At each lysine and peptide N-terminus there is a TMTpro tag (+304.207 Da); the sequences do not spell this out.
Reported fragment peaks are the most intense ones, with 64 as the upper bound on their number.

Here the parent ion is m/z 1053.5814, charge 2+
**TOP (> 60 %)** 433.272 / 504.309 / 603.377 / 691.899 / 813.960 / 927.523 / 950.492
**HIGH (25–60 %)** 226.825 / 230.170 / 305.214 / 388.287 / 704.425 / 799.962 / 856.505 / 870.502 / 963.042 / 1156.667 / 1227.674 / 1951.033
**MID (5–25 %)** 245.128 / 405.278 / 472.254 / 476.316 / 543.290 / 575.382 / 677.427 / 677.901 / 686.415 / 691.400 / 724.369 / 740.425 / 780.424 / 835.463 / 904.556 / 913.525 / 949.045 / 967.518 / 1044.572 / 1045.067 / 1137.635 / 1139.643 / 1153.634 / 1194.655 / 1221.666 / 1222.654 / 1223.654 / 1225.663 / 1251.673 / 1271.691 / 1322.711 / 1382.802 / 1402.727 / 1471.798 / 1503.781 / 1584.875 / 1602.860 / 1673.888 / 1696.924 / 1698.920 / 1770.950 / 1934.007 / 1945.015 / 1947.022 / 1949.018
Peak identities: 245.128 = internal PF, 305.214 = intact tag, 405.278 = a1, 433.272 = b1, 472.254 = internal PFLN, 476.316 = a2, 504.309 = b2, 543.290 = internal PFLNA, 575.382 = a3, 603.377 = b3, 677.427 = internal KPF, 686.415 = b4-18, 691.899 = b7^2+, 704.425 = b4, 724.369 = y6, 740.425 = b8^2+, 780.424 = internal TMDK, 813.960 = b9^2+, 835.463 = b5, 870.502 = b10^2+, 927.523 = b11^2+, 950.492 = b6, 963.042 = b12^2+, 1044.572 = parent-18^2+, 1045.067 = parent-17^2+, 1139.643 = y7-17, 1156.667 = y7, 1271.691 = y8, 1382.802 = b7, 1402.727 = y9, 1503.781 = y10, 1602.860 = y11, 1673.888 = y12
Plausible peptides:
#1 QAVTMDKPFLNAY (high, 99%)
Molecular formula: C84[13C]14H154N18[15N]4O26S
Mass error: +0.3 ppm
Share of listed intensity explained: 68%
Bonds covered: 12 of 12
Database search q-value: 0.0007
Cleavage: one end was not made by the enzyme

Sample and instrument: Protease: trypsin. The experiment used Orbitrap Fusion Lumos as its mass spectrometer.